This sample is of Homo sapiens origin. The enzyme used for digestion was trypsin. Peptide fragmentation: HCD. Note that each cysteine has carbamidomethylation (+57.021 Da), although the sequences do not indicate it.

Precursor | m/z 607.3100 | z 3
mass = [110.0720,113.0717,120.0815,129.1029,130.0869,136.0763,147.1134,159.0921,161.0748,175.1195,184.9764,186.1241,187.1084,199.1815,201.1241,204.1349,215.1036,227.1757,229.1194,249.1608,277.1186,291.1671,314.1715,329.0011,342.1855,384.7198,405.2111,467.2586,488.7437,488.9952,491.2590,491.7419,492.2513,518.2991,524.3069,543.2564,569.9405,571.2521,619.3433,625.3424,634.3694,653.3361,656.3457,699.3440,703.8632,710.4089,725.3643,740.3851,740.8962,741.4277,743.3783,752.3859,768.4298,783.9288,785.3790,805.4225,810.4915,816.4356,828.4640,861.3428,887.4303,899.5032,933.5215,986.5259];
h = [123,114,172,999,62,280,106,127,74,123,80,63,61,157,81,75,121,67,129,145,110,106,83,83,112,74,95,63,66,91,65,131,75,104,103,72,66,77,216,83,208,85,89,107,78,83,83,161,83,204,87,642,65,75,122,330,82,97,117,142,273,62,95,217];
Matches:
1. GMKPTEGWKWTLNSGK 0.99
Molecular formula: C82H126N22O23S; Theoretical neutral mass: 1818.9087 Da; Intensity explained: 43%; Protein match: Phostensin (PPP1R18, Q6NYC8); Species: Homo sapiens; Measured neutral mass: 1818.908 Da; Residues the ladder does not order: G1-M2, E6-W8
Ion assignments: 147.1134 y_1, 204.1349 y_2, 291.1671 y_3, 405.2111 y_4, 518.2991 y_5, 619.3433 y_6, 805.4225 y_7, 933.5215 y_8, 467.2586 y_8^2, 653.3361 y_11^2, 703.8632 y_12^2, 752.3859 y_13^2, 816.4356 y_14^2, 129.1029 y_1-18, 130.0869 y_1-17, 186.1241 y_2-18, 187.1084 y_2-17, 743.3783 y_13-18^2, 161.0748 a_2, 571.2521 internal PTEGW, 699.3440 internal PTEGWK, 159.0921 W immonium